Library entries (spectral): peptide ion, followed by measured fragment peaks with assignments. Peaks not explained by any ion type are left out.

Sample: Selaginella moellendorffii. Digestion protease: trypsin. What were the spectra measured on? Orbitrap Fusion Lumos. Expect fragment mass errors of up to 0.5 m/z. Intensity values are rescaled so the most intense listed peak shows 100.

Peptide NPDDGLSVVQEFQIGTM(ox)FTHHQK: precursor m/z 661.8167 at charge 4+
616.65 34 y15^3+
681.48 10 b7-H2O
699.45 6 b7
746.13 41 y12^2+
780.53 26 b8-H2O or y6-NH3
798.54 26 b8
799.59 9 b8 iso1
810.77 52 y13^2+
874.79 100 y14^2+
879.68 7 b9-H2O
897.66 12 b9
924.31 39 y15^2+
Match confidence: firm